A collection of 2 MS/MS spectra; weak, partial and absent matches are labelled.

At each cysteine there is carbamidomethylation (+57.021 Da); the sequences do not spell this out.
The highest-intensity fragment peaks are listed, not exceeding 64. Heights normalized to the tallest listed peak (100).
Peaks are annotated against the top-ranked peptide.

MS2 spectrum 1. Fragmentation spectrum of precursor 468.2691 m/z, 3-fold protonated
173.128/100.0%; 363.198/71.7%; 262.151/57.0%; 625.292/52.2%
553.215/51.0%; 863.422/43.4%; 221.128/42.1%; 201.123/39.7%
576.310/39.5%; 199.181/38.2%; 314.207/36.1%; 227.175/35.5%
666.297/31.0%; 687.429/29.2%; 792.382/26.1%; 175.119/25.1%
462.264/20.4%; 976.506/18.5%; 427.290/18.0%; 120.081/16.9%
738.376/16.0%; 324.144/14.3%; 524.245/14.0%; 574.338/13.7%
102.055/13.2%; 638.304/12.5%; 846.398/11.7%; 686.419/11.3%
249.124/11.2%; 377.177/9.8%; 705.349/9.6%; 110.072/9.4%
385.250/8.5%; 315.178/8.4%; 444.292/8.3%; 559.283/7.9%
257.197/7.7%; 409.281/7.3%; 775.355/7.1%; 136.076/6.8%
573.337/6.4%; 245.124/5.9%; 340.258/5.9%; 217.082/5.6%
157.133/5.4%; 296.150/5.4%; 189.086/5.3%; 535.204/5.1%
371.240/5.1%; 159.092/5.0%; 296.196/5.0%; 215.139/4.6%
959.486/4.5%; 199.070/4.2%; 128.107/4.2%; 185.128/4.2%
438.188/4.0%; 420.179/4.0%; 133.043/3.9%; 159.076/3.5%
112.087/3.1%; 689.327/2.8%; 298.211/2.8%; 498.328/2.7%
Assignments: y1 175.12 | y2 262.15 | y3 363.20 | y4 462.26 | y5 576.31 | y6 705.35 | y7 792.38 | y8 863.42 | y9 976.51 | b2 201.12 | b3 314.21 | b4 427.29 | y2-NH3 245.12 | y5-NH3 559.28 | y7-NH3 775.36 | y8-NH3 846.40 | y9-NH3 959.49 | b3-H2O 296.20 | b4-H2O 409.28 | a2 173.13 | int. IA-CO 157.13 | int. AS 159.08 | int. IA 185.13 | int. TS 189.09 | int. SE-H2O 199.07 | int. II-CO 199.18 | int. SE 217.08 | int. II 227.18 | int. LIA 298.21 | int. IIL 340.26 | E immonium 102.06 | R-NH3 immonium 112.09
Match: SIILIASENVTSR
Chance of being right: 99%
Alternatives: none

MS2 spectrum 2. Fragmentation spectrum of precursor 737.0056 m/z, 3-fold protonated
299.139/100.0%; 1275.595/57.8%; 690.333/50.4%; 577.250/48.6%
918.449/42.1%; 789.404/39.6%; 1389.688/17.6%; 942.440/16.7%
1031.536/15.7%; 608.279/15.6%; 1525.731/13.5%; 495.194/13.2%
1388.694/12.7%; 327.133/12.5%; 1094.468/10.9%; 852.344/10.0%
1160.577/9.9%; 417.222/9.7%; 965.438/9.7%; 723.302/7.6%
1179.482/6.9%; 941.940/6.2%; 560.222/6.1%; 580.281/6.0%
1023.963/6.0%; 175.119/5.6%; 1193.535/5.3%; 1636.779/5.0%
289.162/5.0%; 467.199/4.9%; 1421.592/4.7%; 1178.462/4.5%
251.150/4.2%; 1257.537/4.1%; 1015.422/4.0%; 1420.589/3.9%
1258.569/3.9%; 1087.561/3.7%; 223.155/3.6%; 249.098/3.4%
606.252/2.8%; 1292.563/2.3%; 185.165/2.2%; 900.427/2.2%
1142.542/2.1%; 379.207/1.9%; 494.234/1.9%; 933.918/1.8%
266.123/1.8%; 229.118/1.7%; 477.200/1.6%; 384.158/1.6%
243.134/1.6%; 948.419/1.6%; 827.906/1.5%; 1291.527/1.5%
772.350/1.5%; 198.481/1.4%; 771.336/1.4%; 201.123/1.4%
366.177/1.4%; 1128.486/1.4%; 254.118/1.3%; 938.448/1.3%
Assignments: y1 175.12 | y2 289.16 | y3 417.22 | y4 577.25 | y5 690.33 | y6 789.40 | y7 918.45 | y8 1031.54 | y9 1160.58 | y10 1275.60 | y11 1388.69 | y12 1525.73 | y16^2 941.94 | b2 327.13 | b3 384.16 | b10 1178.46 | b12 1420.59 | y4-NH3 560.22 | y7-H2O 900.43 | y9-H2O 1142.54 | y10-NH3 1258.57 | y13-NH3 1636.78 | a2 299.14 | int. ID-CO 201.12 | int. HI-CO 223.16 | int. ID 229.12 | int. EI 243.13 | int. HI 251.15 | int. QH 266.12 | int. HID 366.18 | int. QHI 379.21 | int. N[+0.9840]QHI 494.23 | y11 M+1 1389.69 | b12 M+1 1421.59
Match: YYGGN[+0.9840]QHIDEIEVLCQNR
Chance of being right: 60%
Alternatives: YYGGNQ[+0.9840]HIDEIEVLCQNR, 35%
The site of the modification is ambiguous.

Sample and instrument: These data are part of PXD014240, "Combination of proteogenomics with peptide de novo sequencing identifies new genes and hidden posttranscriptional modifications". The analysed material came from Sordaria macrospora. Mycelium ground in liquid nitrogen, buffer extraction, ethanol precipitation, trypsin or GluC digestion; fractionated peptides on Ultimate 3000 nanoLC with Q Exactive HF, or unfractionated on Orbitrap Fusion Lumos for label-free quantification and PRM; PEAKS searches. Proteolysis was carried out with trypsin.